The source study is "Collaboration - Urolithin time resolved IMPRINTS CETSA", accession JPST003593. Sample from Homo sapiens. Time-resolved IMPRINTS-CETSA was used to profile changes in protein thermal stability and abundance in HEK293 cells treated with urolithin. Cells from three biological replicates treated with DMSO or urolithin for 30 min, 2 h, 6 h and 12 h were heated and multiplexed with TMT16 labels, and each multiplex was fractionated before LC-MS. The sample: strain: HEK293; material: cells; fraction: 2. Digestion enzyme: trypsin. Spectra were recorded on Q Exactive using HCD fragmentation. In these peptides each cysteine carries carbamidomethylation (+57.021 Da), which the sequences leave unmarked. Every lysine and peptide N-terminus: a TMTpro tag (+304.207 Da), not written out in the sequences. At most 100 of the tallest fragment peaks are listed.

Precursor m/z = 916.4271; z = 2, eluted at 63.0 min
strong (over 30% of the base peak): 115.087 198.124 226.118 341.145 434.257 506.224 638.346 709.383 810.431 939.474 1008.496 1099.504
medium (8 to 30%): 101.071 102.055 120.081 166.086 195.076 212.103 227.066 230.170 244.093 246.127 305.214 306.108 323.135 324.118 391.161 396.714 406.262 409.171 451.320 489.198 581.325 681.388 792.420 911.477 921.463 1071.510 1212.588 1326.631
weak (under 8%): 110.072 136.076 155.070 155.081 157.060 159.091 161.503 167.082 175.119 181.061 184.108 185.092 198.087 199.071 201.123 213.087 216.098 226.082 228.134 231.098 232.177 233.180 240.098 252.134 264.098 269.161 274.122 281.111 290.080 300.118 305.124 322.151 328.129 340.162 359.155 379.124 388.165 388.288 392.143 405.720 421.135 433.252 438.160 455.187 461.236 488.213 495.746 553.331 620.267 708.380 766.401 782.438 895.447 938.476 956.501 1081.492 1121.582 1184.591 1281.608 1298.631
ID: EFGATECINPQDF [99%]
Error: -1.2 ppm
Explained intensity: 73%
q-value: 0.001
Source protein: Alcohol dehydrogenase class-3 (ADH5, P11766)
Position in protein: 234-246
Organism: Homo sapiens
Precursor neutral mass: 1830.840 Da
Specificity: one end was not made by the enzyme
Fragment ions:
y1 166.09
y2 281.11
y3 409.17
y4 506.22
y5 620.27
b1 434.26
b2 581.33
b3 638.35
b4 709.38
b5 810.43
b6 939.47
b7 1099.50
b8 1212.59
b9 1326.63
y3-H2O 391.16
y3-NH3 392.14
y4-H2O 488.21
y4-NH3 489.20
b5-H2O 792.42
b6-H2O 921.46
b7-H2O 1081.49
a1 406.26
a2 553.33
a4 681.39
a5 782.44
a6 911.48
a7 1071.51
a8 1184.59
a9 1298.63
int. NP-CO 184.11
int. PQ-CO 198.12
int. NP 212.10
int. TE-H2O 213.09
int. QD-CO 216.10
int. PQ 226.12
int. IN 228.13
int. TE 231.10
int. QD 244.09
int. CI-CO 246.13
int. CI 274.12
int. EC 290.08
int. NPQ 340.16
int. PQD 341.15
int. GATE 359.16
int. CIN 388.17
int. NPQD 455.19
imm. Q 101.07
imm. E 102.06
imm. F 120.08
tag ion 305.21